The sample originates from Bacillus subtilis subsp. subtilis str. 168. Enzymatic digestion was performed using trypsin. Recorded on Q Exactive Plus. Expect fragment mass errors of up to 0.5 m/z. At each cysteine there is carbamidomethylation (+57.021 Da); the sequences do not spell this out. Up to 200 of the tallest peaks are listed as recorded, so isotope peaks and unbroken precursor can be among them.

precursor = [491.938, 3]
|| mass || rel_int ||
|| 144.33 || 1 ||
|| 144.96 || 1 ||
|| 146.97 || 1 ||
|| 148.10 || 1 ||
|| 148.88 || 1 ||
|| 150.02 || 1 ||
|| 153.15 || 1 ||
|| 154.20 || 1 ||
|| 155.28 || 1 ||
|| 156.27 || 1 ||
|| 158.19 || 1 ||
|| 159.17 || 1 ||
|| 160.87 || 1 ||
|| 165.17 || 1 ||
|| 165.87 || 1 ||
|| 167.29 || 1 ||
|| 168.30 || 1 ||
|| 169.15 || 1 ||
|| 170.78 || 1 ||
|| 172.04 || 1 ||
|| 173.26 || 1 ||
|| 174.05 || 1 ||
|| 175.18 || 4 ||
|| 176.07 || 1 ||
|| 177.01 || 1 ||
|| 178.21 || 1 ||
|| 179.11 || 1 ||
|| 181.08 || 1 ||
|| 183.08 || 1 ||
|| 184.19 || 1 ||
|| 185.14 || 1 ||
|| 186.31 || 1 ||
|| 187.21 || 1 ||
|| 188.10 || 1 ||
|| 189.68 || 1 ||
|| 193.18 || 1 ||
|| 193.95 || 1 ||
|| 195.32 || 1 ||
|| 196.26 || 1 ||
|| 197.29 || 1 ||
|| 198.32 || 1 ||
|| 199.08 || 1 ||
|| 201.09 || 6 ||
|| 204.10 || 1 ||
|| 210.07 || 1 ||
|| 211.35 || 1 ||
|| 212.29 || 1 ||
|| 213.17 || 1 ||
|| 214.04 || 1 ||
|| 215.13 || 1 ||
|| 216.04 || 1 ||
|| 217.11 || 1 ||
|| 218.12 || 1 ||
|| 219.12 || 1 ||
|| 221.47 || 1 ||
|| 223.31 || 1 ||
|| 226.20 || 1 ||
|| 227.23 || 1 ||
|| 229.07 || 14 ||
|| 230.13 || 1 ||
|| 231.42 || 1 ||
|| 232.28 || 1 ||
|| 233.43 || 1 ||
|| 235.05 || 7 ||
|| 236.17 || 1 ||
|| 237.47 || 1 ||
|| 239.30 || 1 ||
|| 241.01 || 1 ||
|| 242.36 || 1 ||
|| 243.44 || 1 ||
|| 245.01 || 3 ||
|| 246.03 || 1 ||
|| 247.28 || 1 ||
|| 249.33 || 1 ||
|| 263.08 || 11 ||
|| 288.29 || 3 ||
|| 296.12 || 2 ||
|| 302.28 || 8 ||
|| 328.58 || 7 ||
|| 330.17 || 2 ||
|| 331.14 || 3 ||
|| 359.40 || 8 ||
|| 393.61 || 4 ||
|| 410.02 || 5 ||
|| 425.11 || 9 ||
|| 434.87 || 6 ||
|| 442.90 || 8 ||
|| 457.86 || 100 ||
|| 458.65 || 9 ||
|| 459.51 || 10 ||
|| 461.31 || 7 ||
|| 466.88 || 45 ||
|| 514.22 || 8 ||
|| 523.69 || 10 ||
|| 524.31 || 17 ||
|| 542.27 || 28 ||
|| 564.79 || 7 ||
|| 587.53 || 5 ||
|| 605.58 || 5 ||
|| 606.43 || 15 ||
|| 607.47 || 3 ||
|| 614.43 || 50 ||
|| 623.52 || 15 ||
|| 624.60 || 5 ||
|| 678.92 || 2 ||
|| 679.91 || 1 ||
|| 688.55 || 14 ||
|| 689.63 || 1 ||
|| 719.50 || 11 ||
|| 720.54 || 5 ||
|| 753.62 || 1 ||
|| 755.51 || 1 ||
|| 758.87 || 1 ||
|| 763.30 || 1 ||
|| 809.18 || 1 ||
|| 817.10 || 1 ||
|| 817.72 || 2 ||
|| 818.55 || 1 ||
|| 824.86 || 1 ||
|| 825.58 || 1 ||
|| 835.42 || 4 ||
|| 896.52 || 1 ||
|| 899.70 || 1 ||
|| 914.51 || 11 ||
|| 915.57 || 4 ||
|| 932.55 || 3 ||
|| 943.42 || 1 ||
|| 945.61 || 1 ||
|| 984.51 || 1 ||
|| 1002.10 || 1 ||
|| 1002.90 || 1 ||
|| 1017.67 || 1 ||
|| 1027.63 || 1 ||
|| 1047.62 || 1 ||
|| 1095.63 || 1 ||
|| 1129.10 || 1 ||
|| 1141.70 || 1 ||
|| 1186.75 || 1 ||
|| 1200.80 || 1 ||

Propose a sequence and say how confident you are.
VEVTIPM[Oxidation]TDLALR
Match confidence: 0.99

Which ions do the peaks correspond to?
y1 = 175.18, b2 = 229.07, y2 = 288.29, y3 = 359.40, y8-H2O++ = 457.86, y8++ = 466.88, y9++ = 523.69, b5-H2O = 524.31, b5 = 542.27, y5 = 587.53, y11-H2O++ = 614.43, y11++ = 623.52, y6 = 688.55, y6 13C = 689.63, y7 = 835.42, y8-H2O = 914.51, y8-H2O 13C = 915.57, y8 = 932.55